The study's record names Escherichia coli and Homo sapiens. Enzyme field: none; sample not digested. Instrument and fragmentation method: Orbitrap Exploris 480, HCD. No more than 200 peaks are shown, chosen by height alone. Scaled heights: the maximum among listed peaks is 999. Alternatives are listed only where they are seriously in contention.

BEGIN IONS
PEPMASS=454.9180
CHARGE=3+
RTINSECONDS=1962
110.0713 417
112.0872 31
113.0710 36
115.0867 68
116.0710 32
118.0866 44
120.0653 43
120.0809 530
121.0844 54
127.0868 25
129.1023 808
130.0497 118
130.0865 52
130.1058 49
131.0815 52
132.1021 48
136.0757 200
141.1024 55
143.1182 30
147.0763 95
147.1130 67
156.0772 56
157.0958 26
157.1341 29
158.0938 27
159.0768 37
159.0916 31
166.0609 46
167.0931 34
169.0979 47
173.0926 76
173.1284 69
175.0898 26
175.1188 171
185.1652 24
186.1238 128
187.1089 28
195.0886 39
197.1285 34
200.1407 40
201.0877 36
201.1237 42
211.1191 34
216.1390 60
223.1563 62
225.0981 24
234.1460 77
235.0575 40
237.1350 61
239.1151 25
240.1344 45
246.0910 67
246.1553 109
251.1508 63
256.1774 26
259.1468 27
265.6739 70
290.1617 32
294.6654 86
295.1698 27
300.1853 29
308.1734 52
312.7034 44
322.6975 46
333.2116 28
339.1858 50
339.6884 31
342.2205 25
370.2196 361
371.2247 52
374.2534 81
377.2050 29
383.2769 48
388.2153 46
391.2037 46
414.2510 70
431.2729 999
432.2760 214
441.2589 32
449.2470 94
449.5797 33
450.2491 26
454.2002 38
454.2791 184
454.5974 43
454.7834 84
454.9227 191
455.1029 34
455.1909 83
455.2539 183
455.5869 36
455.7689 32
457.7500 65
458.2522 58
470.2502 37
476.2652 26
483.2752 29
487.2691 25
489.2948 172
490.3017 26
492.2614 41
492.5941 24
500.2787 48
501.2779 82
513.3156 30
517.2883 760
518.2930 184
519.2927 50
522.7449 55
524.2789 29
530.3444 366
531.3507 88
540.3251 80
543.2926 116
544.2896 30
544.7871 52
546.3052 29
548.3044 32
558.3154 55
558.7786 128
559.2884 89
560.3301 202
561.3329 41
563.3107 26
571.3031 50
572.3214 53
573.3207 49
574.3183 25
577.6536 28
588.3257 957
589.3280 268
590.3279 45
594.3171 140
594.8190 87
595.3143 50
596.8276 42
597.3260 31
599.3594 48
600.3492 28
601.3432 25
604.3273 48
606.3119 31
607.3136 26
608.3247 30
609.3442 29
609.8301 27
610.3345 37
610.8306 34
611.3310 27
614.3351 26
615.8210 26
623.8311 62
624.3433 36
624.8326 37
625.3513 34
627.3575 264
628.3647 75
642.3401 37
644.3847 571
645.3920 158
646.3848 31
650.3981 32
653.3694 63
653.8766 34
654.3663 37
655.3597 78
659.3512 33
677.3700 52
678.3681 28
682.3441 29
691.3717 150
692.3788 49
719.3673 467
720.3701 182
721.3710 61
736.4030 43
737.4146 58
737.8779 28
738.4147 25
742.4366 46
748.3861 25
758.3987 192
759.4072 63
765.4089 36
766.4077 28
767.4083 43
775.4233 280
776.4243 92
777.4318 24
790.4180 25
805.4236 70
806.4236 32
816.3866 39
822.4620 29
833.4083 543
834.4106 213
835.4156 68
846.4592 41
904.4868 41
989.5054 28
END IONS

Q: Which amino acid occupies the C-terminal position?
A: Arginine, i.e. R.

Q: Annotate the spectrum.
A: 175.1188 = y1; 246.1553 = y2; 374.2534 = y3; 431.2729 = y4; 216.1390 = y4^2; 530.3444 = y5; 265.6739 = y5^2; 644.3847 = y6; 322.6975 = y6^2; 775.4233 = y7; 388.2153 = y7^2; 846.4592 = y8; 256.1774 = b2; 370.2196 = b3; 517.2883 = b4; 259.1468 = b4^2; 588.3257 = b5; 294.6654 = b5^2; 719.3673 = b6; 833.4083 = b7; 989.5054 = b9; 158.0938 = y1-NH3; 513.3156 = y5-NH3; 627.3575 = y6-NH3; 758.3987 = y7-NH3; 120.0809 = b2-NH3^2; 571.3031 = b5-NH3; 816.3866 = b7-NH3; 342.2205 = a3; 489.2948 = a4; 560.3301 = a5; 691.3717 = a6; 449.2470 = precursor-NH3^3; 129.1023 = int. VG-CO; 157.0958 = int. VG; 186.1238 = int. GK; 200.1407 = int. KA; 246.0910 = int. MN; 112.0872 = imm. R-NH3; 130.1058 = int. VG-CO 13C; 295.1698 = b5^2 13C; 371.2247 = b3 13C; 432.2760 = y4 13C; 449.5797 = precursor-NH3^3 13C; 490.3017 = a4 13C; 518.2930 = b4 13C; 519.2927 = b4 13C2; 531.3507 = y5 13C; 561.3329 = a5 13C; 589.3280 = b5 13C; 590.3279 = b5 13C2; 628.3647 = y6-NH3 13C; 645.3920 = y6 13C; 692.3788 = a6 13C; 720.3701 = b6 13C; 721.3710 = b6 13C2; 759.4072 = y7-NH3 13C; 776.4243 = y7 13C; 777.4318 = y7 13C2; 834.4106 = b7 13C; 835.4156 = b7 13C2

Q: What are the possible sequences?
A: RVNFAMNVGKAR
Confidence: almost certain, 99%
Not ruled out: nothing close

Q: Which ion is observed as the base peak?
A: For m/z 431.2729, the assignment is y4: the last 4 residues (GKAR), charge 1+.

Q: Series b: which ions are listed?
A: b2, b3, b4, b5, b6, b7 and b9.

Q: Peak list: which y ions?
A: y1, y2, y3, y4, y5, y6, y7 and y8.

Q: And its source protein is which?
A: Pyruvate kinase PKM (PKM, P14618, Homo sapiens), residues 489 to 500.